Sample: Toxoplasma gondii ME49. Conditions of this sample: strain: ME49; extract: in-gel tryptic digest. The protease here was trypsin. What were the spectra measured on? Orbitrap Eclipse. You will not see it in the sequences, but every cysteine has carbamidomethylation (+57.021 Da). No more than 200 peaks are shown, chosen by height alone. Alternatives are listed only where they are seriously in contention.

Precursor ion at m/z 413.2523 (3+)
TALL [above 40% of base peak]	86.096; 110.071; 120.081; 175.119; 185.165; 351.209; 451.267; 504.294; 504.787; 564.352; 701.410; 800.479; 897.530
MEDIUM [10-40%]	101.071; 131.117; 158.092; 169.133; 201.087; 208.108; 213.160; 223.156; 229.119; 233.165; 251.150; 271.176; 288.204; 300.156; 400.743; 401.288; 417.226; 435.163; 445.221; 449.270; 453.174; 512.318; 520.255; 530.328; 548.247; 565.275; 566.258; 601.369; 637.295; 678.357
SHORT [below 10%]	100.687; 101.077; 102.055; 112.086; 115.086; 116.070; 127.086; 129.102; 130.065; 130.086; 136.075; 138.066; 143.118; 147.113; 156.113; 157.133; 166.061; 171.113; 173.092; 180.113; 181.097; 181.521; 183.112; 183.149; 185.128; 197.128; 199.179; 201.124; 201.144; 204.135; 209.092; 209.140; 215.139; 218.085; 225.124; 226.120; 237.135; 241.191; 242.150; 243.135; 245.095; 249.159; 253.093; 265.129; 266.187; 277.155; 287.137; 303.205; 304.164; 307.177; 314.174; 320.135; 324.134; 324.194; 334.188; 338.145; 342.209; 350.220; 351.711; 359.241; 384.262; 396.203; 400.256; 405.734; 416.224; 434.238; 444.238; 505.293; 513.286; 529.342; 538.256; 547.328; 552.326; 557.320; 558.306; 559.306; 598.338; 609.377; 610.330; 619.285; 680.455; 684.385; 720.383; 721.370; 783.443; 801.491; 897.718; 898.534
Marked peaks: {"86.096": "imm L/I", "101.071": "imm Q", "110.071": "imm H", "112.086": "imm R-NH3", "136.075": "imm Y", "158.092": "y1-NH3", "169.133": "internal PV-CO", "175.119": "y1", "185.165": "a2", "197.128": "internal PV", "209.140": "internal VH-CO", "213.160": "b2", "223.156": "internal HL-CO", "226.120": "internal QP", "237.135": "internal VH", "242.150": "internal IQ", "249.159": "internal LY-CO", "251.150": "internal HL", "271.176": "y2-NH3", "277.155": "internal LY", "288.204": "y2", "324.194": "b3-NH3", "334.188": "internal PVH", "350.220": "internal VHL", "351.209": "y5^2", "351.711": "y5^2 M+1", "400.743": "y6^2", "434.238": "y3-NH3", "449.270": "y7^2", "451.267": "y3", "504.787": "y8-NH3^2", "505.293": "y8-NH3^2 M+1", "513.286": "internal VHLY", "547.328": "y4-NH3", "564.352": "y4", "684.385": "y5-NH3", "701.410": "y5", "800.479": "y6", "897.530": "y7", "898.534": "y7 M+1"}
Leading candidate: VIQPVHLYLR (prob. 99%)
Mods: none
Elemental formula: C59H96N16O13
Calculated mass: 1236.7343 Da
Precursor error: +0.6 ppm
Explained intensity: 55%
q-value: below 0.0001
Source protein: Inner membrane complex protein IMC2A (IMC2A, S8G6H2)
Protein positions: 1418-1427
Organism: Toxoplasma gondii
Precursor neutral mass: 1236.735 Da
Residues the ladder does not order: V1-I2
Apparently also in the isolation window: EAHDIAAELLR (3+), giving b2 201.087, b3 338.145, y3 401.288, b4 453.174, y4 530.328, b5 566.258, y5 601.369, b6 637.295